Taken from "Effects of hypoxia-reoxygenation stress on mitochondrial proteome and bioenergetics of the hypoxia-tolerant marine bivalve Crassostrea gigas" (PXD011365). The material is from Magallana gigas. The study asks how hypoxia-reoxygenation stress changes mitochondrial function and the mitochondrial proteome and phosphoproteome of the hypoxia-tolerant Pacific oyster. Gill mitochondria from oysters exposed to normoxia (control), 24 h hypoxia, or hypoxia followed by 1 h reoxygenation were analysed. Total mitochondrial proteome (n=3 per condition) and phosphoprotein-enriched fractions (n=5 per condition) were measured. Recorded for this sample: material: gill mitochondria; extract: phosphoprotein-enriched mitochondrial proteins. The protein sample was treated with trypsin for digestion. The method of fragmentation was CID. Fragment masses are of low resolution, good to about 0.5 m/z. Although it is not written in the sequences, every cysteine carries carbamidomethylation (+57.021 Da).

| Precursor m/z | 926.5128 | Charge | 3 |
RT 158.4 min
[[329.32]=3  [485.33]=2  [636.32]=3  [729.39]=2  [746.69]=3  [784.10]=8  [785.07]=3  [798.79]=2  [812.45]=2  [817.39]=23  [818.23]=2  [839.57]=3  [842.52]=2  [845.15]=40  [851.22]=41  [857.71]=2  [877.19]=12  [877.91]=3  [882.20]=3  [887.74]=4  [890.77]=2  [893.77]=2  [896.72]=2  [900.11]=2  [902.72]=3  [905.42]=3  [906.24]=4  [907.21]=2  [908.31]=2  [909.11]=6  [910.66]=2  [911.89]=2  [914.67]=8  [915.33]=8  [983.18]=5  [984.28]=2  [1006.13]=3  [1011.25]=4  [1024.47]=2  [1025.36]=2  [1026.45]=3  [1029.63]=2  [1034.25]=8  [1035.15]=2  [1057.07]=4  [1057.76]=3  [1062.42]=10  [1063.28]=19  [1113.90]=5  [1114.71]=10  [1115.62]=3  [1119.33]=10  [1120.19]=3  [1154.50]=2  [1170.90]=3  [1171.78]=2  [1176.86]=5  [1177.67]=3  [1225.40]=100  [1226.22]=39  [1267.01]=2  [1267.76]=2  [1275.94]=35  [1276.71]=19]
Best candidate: VQTPDLGGQATTLEVIQAIIEDIKPK
Reliability: firm, 99%
Lower-ranked matches: none close
Molecular formula: C123H209N31O41 | Precursor mass error: -2.0 ppm | Explained intensity: 48% | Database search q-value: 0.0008 | Observed mass: 2776.517 Da
Peak identities: {"329.32": "b3", "485.33": "y4", "636.32": "b6-18", "729.39": "y6", "817.39": "y23^3+", "842.52": "y7", "851.22": "y24^3+", "906.24": "y16^2+", "1034.25": "y19^2+", "1062.42": "y20^2+", "1119.33": "y21^2+", "1176.86": "y22^2+", "1225.40": "y23^2+", "1275.94": "y24^2+"}